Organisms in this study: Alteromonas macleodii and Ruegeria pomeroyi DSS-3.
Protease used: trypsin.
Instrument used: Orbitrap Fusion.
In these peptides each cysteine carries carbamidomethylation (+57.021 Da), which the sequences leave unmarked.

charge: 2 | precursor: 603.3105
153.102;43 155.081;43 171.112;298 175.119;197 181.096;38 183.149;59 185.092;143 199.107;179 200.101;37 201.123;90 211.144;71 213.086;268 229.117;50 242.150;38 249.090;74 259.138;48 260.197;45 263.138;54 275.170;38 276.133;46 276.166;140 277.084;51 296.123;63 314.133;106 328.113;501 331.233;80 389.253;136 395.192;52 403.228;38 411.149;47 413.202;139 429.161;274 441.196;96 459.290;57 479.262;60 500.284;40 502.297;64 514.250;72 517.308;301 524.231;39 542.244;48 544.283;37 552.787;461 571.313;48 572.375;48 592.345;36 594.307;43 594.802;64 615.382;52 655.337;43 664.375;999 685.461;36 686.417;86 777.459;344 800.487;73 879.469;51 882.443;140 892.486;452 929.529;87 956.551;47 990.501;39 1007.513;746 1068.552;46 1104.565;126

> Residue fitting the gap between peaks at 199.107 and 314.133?
The residue mass of aspartate (D) is 115.027, which matches the gap of 115.026.

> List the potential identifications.
1. TPDDIFQLTR (0.99)

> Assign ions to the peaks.
m/z 664.375: y5
m/z 1007.513: y8
m/z 328.113: int. PDD
m/z 552.787: y9^2
m/z 892.486: y7
m/z 777.459: y6
m/z 517.308: y4
m/z 171.112: a2
m/z 429.161: b4
m/z 213.086: int. PD
m/z 175.119: y1
m/z 199.107: b2
m/z 185.092: int. PD-CO
m/z 276.166: y2
m/z 389.253: y3
m/z 1104.565: y9
m/z 314.133: b3
m/z 441.196: int. PDDI
m/z 201.123: int. DI-CO
m/z 514.250: a5
m/z 594.802: precursor-NH3^2
m/z 296.123: b3-H2O
m/z 229.117: int. DI
m/z 259.138: y2-NH3
m/z 542.244: b5
m/z 411.149: b4-H2O
m/z 276.133: int. FQ
m/z 594.307: precursor-H2O^2
m/z 500.284: y4-NH3
m/z 524.231: b5-H2O
m/z 181.096: b2-H2O
Likely interfering peptide: AAVQEGVVVGGGVALVQAGK, 3+, precursor 603.68. Ions: b3 242.150, y3 275.170, y4 403.228, y5 502.297, y6 615.382, b7 655.337, y7 686.417, y11 956.551